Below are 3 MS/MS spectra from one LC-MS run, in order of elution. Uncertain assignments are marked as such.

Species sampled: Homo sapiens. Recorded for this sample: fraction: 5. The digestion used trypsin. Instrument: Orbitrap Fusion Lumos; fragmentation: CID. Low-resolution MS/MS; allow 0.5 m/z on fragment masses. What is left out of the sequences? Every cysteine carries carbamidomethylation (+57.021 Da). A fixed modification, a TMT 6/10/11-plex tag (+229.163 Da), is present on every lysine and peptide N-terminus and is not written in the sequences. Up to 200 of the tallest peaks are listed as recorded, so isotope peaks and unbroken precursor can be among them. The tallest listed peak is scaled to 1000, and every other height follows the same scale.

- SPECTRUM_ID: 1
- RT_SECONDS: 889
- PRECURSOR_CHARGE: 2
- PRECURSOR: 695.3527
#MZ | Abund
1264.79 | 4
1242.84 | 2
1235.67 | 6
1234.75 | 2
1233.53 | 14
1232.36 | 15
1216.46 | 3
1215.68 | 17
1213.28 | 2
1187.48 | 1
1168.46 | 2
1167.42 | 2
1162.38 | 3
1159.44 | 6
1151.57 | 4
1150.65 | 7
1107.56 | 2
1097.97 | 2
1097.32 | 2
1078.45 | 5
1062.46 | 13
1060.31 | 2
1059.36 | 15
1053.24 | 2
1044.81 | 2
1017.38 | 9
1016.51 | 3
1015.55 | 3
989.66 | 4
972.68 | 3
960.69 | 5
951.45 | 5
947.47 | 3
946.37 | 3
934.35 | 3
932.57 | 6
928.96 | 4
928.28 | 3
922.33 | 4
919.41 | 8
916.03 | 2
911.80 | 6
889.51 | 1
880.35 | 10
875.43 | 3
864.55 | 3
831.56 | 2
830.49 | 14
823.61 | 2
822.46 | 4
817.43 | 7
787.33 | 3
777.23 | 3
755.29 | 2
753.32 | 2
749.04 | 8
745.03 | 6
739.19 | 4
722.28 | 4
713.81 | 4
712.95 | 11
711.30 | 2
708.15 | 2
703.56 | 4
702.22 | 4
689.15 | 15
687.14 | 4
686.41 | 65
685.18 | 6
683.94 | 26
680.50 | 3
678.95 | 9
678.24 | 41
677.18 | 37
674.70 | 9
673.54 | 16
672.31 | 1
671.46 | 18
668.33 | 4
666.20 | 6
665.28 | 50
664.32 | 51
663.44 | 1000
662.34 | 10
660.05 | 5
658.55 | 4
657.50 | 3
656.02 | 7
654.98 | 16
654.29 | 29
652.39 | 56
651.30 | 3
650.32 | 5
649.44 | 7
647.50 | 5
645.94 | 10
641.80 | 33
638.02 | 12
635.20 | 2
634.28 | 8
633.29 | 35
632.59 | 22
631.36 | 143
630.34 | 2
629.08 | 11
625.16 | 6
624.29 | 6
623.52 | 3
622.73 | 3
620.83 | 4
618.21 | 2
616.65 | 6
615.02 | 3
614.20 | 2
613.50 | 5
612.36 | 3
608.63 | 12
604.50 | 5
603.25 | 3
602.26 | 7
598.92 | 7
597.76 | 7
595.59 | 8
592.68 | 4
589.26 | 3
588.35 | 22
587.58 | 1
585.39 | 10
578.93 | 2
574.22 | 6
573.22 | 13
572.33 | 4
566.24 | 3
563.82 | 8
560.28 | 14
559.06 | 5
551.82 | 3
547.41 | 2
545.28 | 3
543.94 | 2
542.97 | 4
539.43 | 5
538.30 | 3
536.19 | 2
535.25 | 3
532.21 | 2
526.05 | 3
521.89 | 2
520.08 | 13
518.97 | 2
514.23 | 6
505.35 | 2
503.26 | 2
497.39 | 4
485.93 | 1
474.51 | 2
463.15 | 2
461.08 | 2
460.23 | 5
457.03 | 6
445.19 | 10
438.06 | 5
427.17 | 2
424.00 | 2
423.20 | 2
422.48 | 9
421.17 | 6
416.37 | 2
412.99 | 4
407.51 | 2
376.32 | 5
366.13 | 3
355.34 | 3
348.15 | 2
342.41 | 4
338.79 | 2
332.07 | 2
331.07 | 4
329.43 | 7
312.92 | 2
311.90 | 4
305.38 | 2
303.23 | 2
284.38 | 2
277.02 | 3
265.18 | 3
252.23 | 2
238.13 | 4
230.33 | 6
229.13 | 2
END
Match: TIEEQM(ox)THR - 0.90
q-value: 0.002
Fragment ions: 686.41 precursor-H2O++

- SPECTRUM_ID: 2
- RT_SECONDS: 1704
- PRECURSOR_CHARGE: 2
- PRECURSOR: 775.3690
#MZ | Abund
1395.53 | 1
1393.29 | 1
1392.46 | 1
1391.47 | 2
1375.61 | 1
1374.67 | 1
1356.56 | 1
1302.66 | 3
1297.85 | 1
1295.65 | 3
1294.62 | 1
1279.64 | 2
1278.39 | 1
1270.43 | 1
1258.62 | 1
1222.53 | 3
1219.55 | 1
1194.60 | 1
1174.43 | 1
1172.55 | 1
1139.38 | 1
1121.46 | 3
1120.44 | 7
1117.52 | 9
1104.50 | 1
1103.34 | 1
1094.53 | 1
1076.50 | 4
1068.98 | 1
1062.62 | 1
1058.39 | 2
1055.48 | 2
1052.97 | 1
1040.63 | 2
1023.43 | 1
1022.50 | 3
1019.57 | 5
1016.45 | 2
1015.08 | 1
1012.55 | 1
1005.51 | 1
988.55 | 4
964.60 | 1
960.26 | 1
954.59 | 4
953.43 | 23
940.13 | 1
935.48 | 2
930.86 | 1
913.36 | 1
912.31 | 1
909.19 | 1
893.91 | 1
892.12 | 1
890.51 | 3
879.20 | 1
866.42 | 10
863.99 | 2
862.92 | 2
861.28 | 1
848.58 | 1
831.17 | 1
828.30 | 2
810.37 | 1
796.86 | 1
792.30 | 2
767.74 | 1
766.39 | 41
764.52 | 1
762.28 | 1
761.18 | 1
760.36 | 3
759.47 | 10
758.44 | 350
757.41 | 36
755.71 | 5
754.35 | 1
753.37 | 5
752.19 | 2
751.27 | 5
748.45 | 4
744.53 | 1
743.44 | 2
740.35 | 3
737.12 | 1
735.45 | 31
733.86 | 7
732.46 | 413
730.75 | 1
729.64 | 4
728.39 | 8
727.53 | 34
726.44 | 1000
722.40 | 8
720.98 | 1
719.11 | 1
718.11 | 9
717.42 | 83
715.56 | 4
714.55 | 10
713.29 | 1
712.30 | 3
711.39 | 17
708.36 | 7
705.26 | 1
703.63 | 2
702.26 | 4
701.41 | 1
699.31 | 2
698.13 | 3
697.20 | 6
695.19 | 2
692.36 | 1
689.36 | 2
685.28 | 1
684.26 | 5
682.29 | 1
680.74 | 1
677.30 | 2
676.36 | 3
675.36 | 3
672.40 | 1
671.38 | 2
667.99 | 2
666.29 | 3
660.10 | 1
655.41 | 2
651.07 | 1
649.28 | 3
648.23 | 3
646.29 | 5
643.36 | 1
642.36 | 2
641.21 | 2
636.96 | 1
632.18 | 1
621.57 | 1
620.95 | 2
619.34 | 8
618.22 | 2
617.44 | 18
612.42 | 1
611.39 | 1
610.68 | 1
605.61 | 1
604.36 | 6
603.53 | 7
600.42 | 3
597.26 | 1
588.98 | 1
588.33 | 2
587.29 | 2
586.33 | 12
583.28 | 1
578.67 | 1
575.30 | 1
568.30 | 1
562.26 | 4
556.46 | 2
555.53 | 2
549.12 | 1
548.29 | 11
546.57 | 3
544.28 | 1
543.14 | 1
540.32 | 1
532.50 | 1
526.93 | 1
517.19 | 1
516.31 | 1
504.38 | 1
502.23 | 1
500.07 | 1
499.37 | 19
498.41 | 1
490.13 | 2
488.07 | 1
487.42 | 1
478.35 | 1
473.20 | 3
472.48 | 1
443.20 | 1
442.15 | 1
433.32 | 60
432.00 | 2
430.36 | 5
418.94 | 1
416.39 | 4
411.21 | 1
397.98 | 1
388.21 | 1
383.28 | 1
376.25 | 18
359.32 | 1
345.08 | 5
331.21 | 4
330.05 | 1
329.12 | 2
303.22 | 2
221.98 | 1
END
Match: TVS(ph)SSGCEGK - 0.65 or T(ph)VSSSGCEGK - 0.20
Fragment ions (best match): 433.32 y2, 726.44 precursor-H3PO4++, 766.39 precursor-H2O++, 953.43 y7, 954.59 y7 M+1

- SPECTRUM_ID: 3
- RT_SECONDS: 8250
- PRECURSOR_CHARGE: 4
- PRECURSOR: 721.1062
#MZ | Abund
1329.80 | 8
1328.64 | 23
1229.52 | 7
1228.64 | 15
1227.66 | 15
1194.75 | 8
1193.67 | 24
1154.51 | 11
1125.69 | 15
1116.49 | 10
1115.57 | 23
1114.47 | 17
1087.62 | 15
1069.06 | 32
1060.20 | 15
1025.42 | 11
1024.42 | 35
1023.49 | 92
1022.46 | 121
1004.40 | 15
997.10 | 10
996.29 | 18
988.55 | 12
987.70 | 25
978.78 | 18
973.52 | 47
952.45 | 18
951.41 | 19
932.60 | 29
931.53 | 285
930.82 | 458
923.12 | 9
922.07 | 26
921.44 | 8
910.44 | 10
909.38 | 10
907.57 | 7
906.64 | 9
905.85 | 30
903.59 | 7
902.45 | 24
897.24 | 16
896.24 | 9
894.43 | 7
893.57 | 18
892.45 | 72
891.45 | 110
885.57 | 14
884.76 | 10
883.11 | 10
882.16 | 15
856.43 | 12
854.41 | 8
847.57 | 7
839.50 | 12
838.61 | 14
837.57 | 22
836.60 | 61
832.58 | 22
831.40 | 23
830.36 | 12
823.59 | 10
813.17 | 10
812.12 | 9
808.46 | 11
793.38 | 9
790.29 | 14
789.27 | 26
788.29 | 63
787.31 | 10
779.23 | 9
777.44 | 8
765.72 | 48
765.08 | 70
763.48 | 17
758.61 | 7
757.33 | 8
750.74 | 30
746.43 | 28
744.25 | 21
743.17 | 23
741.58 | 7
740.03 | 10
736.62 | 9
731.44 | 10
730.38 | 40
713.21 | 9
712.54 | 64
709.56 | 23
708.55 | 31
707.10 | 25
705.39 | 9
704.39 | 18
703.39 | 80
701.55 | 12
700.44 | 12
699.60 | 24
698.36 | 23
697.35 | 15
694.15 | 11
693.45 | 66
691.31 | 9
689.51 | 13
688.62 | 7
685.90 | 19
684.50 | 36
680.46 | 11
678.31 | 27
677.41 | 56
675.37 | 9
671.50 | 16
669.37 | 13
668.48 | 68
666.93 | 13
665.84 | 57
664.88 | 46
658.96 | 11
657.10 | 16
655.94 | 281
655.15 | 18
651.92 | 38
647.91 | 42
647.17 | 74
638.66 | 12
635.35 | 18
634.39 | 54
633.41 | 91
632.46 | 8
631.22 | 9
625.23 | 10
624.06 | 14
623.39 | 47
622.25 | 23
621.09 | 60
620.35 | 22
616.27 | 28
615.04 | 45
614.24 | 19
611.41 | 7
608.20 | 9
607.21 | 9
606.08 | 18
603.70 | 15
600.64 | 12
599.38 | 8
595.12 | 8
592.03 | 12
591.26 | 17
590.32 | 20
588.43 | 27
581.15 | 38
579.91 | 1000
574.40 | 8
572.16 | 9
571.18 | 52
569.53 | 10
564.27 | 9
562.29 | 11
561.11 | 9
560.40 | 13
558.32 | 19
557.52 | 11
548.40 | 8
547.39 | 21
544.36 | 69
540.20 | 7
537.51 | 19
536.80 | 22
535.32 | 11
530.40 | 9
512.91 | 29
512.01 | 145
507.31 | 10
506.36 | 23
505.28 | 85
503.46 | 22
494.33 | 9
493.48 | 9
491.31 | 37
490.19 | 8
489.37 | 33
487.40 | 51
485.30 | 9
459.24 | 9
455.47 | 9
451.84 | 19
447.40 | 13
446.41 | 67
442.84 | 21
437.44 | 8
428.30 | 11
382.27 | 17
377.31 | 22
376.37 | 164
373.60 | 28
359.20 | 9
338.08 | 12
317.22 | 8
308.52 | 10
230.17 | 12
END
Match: ESTSEQMPSFPEMVYYIQEK - 0.99
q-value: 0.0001
Fragment ions: 376.37 y1, 377.31 y1 M+1, 505.28 y2, 506.36 y2 M+1, 512.01 b7++, 547.39 b3, 548.40 b3 M+1, 633.41 y3, 677.41 b10++, 746.43 y4, 765.08 y10++, 891.45 b6, 892.45 b6 M+1, 930.82 y13++, 1022.46 b7, 1023.49 b7 M+1